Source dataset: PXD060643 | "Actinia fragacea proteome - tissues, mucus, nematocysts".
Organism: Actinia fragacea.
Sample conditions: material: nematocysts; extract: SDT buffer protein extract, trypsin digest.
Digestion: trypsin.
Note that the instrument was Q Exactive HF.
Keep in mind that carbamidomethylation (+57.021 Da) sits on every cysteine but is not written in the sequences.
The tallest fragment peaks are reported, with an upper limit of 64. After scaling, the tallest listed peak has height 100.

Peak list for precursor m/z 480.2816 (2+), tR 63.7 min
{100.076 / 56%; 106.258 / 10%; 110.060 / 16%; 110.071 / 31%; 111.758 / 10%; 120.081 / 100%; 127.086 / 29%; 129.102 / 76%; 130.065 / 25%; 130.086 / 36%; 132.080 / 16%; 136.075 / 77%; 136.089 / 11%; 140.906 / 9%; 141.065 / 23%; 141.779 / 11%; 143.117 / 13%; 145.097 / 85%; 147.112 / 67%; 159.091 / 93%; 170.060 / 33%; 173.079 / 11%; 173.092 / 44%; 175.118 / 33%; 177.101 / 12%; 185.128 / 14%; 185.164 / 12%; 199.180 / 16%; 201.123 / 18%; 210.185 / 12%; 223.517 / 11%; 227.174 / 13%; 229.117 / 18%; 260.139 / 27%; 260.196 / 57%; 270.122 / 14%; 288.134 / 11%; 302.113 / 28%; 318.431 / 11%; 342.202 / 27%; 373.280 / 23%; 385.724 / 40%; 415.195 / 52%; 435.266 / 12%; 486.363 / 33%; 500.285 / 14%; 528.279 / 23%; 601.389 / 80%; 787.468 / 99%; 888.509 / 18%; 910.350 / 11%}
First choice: ATWDLLLK - 99%
Formula: C46H74N10O12
Mass error: -0.1 ppm
Backbone bonds with an ion: 7 of 7
Neutral mass: 958.549 Da
Order taken from the database: none
Ions assigned: y1-H2O at 129.102, y1-NH3 at 130.086, a2 at 145.097, y1 at 147.112, immonium W at 159.091, b2 at 173.092, int. LL-CO at 199.180, int. DL-CO at 201.123, int. LL at 227.174, int. DL at 229.117, int. TW-CO at 260.139, y2 at 260.196, int. TW-H2O at 270.122, int. TW at 288.134, int. WD at 302.113, int. DLL at 342.202, y3 at 373.280, y6-NH3 2+ at 385.724, int. WDL at 415.195, y4 at 486.363, int. WDLL at 528.279, y5 at 601.389, y6 at 787.468, y7 at 888.509